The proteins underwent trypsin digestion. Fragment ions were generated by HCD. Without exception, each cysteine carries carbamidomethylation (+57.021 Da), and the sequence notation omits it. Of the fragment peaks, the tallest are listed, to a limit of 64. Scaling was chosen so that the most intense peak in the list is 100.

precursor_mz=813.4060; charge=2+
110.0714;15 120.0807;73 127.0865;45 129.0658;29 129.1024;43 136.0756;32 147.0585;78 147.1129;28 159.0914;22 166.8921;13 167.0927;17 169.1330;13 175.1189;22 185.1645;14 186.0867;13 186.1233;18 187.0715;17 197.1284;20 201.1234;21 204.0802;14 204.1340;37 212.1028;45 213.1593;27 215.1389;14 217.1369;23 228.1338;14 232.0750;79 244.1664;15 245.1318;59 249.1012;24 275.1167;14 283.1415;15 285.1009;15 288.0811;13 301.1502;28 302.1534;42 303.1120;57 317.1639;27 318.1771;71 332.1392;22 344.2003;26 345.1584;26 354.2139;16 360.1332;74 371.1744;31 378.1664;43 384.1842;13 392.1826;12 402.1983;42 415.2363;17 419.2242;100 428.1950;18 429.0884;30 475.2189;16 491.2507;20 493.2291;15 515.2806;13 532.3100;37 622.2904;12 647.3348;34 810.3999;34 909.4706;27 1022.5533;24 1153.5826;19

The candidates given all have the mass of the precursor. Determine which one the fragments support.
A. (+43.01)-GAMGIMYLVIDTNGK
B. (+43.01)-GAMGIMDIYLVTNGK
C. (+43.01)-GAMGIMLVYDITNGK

Which one? C, (+43.01)-GAMGIMLVYDITNGK. Count of matched b and y ions: 9 for A, 8 for B and 12 for C.

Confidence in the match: almost certain
Ion assignments:
- y1, 147.1129
- y2, 204.1340
- y3, 318.1771
- y4, 419.2242
- y5, 532.3100
- y6, 647.3348
- y7, 810.3999
- y8, 909.4706
- y9, 1022.5533
- y10, 1153.5826
- b3, 303.1120
- b4, 360.1332
- y1-H2O, 129.1024
- y2-H2O, 186.1233
- y3-NH3, 301.1502
- y4-NH3, 402.1983
- y5-NH3, 515.2806
- b3-H2O, 285.1009
- a3, 275.1167
- a4, 332.1392
- MGI internal, 302.1534
- MLV internal, 344.2003
- VYD internal, 378.1664
- YDI internal, 392.1826
- GIML internal, 415.2363
- LVYD internal, 491.2507
- YDIT internal, 493.2291
- imm Y, 136.0756